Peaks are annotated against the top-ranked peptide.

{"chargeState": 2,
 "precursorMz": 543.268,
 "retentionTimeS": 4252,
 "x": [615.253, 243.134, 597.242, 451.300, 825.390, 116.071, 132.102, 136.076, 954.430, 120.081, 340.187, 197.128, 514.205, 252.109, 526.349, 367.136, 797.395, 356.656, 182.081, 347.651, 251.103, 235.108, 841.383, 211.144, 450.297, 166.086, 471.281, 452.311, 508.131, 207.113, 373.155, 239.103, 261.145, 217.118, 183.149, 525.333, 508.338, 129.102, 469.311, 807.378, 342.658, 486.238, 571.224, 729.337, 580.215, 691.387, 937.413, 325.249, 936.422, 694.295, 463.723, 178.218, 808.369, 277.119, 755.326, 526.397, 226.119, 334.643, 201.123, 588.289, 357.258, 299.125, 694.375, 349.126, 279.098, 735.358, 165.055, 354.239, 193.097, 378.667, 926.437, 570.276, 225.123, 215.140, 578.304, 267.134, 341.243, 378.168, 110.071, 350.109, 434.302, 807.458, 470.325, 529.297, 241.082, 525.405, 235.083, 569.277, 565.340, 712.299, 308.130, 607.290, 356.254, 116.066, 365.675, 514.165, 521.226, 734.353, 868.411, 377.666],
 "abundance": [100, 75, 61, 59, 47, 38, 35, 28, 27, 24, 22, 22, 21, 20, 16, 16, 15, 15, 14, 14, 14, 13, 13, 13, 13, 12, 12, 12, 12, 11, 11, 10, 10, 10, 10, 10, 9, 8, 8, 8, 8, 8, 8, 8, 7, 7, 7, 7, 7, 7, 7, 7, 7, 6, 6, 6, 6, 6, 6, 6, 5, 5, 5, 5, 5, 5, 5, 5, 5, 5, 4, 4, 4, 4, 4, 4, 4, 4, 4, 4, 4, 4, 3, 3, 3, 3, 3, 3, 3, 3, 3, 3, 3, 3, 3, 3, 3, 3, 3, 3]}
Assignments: 110.071 immonium H | 120.081 immonium F | 132.102 y1 | 183.149 int(PL-28) | 211.144 int(PL) | 235.083 b2-17 | 243.134 y2-18 | 252.109 b2 | 261.145 y2 | 299.125 b5-18^2+ | 308.130 b5^2+ | 340.187 int(PLE) | 347.651 b6-18^2+ | 349.126 b3-18 | 350.109 b3-17 | 356.656 b6^2+ | 367.136 b3 | 471.281 y4 | 514.205 b4 | 597.242 b5-18 | 615.253 b5 | 694.295 b6-18 | 712.299 b6 | 797.395 a7 | 807.378 b7-18 | 808.369 b7-17 | 825.390 b7 | 926.437 a8 | 936.422 b8-18 | 937.413 b8-17 | 954.430 b8
Candidates, best first:
- NHDFTPLEI: almost certain
Modifications: none; Chemical formula: C49H72N12O16; Matched intensity: 51%; Bonds covered: 7 of 8; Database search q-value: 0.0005

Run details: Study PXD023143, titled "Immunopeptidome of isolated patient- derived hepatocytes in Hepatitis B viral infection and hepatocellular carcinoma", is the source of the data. Taxon: Homo sapiens. The peptides were analyzed without enzymatic digestion. Instrument: Orbitrap Fusion Lumos; fragmentation: HCD.